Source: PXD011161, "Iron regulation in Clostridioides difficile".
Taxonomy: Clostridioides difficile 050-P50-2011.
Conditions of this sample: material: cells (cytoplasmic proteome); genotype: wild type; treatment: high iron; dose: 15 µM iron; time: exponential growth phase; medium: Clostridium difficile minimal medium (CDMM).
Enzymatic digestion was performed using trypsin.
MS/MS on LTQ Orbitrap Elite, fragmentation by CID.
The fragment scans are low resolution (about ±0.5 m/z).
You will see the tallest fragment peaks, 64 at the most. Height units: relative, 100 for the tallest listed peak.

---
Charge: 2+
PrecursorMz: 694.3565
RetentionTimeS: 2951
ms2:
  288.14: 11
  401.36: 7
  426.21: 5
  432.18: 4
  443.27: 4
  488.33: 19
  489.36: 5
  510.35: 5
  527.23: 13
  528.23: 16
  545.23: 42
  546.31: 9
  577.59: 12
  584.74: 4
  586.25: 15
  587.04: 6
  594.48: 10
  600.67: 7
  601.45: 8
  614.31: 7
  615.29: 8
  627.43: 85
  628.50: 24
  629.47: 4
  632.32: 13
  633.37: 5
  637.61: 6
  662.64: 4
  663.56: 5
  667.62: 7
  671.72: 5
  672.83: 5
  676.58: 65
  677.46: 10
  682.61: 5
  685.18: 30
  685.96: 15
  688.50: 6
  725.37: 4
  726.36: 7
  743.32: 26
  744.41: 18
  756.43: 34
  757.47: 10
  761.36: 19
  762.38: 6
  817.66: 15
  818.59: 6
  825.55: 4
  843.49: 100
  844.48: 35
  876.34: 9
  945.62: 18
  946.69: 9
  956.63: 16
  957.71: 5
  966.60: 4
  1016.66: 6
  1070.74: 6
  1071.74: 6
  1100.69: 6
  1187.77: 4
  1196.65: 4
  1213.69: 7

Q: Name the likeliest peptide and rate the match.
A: DTTNLSEPEIIR (confident, 99%)

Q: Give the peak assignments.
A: 288.14 y2 | 401.36 y3 | 432.18 b4 | 527.23 b5-H2O | 528.23 b5-NH3 | 545.23 b5 | 546.31 b5 iso1 | 577.59 y10-H2O++ | 586.25 y10++ | 614.31 b6-H2O | 615.29 b6-NH3 | 627.43 y5 | 628.50 y5 iso1 | 632.32 b6 | 633.37 b6 iso1 | 685.18 precursor-H2O++ | 743.32 b7-H2O | 756.43 y6 | 757.47 y6 iso1 | 761.36 b7 | 762.38 b7 iso1 | 825.55 y7-H2O | 843.49 y7 | 844.48 y7 iso1 | 956.63 y8 | 957.71 y8 iso1 | 1070.74 y9 | 1196.65 b11-NH3 | 1213.69 b11